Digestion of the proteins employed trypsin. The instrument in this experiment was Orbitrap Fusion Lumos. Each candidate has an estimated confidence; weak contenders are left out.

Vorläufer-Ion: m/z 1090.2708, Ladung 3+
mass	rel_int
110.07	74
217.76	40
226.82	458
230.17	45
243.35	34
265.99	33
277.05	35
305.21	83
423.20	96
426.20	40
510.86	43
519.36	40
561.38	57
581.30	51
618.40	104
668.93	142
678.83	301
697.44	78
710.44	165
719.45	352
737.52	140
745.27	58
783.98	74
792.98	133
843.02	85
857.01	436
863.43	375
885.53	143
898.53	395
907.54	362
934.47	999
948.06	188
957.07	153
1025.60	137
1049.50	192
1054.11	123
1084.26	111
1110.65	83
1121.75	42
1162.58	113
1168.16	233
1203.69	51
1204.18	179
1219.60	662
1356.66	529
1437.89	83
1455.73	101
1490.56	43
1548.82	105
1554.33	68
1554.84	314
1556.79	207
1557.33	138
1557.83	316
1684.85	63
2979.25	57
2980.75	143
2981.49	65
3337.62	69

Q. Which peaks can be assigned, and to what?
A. 934.47 = y9 | 1219.60 = y12 | 1356.66 = y13 | 857.01 = b10++ | 898.53 = b11-H2O++ | 863.43 = y8 | 907.54 = b11++ | 719.45 = b8++ | 678.83 = y13++ | 1168.16 = b16++ | 1556.79 = y15 | 1049.50 = y10 | 948.06 = b12-H2O++ | 710.44 = b8-H2O++ | 957.07 = b12++ | 668.93 = b7++ | 737.52 = b1 | 1025.60 = b13++ | 792.98 = b9++ | 1054.11 = b14++ | 1162.58 = y11 | 1084.26 = p-H2O+++ | 618.40 = b6++ | 1455.73 = y14 | 423.20 = int. HGLD | 1437.89 = b8 | 305.21 = cleaved tag | 1110.65 = b15++ | 110.07 = imm(H) | 783.98 = b9-H2O++ | 1684.85 = y16 | 561.38 = b5++ | 581.30 = y5 | 1203.69 = b17++ | 510.86 = b4++ | 1121.75 = b5

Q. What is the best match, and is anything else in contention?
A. [+304.2071]-K[+304.2071]LGLTNTTFQTVHGLDAPGQFSTAR - confident

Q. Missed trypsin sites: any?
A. Yes; the enzyme missed 1, after K1.

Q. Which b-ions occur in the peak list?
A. b1, b4, b5, b6, b7, b8, b9, b10, b11, b12, b13, b14, b15, b16 and b17.

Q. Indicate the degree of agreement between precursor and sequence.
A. Theoretical m/z = 1090.2693, thus error = +1.4 ppm.

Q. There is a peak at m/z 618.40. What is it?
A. The peak at m/z 618.40 is assigned to b6++, which represents the first 6 residues (KLGLTN), charge 2+.